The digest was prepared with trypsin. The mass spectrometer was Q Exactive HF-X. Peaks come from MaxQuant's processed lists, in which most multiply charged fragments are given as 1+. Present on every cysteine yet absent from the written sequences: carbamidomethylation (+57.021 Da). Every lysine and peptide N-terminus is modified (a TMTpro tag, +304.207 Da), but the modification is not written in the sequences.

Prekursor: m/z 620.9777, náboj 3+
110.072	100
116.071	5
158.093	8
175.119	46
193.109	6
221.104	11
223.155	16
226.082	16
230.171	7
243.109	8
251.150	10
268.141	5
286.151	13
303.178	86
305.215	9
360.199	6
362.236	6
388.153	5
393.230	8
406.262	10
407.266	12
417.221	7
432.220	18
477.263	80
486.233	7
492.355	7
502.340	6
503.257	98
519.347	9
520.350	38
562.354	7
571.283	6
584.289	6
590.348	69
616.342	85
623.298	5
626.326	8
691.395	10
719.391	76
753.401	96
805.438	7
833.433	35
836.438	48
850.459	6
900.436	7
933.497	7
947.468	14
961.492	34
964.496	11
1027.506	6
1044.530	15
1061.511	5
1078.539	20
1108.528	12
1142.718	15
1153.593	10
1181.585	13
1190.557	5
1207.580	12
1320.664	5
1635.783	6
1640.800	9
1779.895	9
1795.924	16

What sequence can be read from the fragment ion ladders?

The neutral mass is 1859.911 Da for the 3+ precursor at m/z 620.9777.

y series, C-terminal residue first, counted from water plus a proton (19.018):
y1 175.119: +156.101 = R
y2 303.178: +128.059 = Q
y3 432.220: +129.042 = E
y4 503.257: +71.037 = A
y5 616.342: +113.085 = L/I
y6 753.401: +137.059 = H
y7 900.436: +147.035 = M(+15.99)
Step from the last y ion to MH+: 960.48 = a gap, not read here

Series: b; read from: N-terminus; start: a proton (1.007):
b1 362.236: +361.229 = G with the terminal +304.21
b2 477.263: +115.027 = D
b3 590.348: +113.085 = L/I
b4 719.391: +129.043 = E
b5 833.433: +114.042 = N
b6 961.492: +128.059 = Q
b7 1108.528: +147.036 = M(+15.99)

The spectrum matches GDLENQM[Oxidation]HIAEQR, whose calculated mass is 1859.912 Da. Caveat: nothing in these steps tells L from I.

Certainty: secure
Fragment annotation: [(110.072, "Imm-H"), (158.093, "y1-NH3"), (175.119, "y1"), (223.155, "internal HI-CO"), (243.109, "internal NQ"), (251.150, "internal HI"), (286.151, "y2-NH3"), (303.178, "y2"), (305.215, "tag ion"), (362.236, "b1"), (432.220, "y3"), (477.263, "b2"), (486.233, "y4-NH3"), (503.257, "y4"), (562.354, "a3"), (590.348, "b3"), (616.342, "y5"), (623.298, "b8^2"), (691.395, "a4"), (719.391, "b4"), (753.401, "y6"), (805.438, "a5"), (833.433, "b5"), (836.438, "y7-CH4SO"), (900.436, "y7"), (933.497, "a6"), (961.492, "b6"), (964.496, "y8-CH4SO"), (1044.530, "b7-CH4SO"), (1078.539, "y9-CH4SO"), (1108.528, "b7"), (1181.585, "b8-CH4SO"), (1207.580, "y10-CH4SO"), (1320.664, "y11-CH4SO")]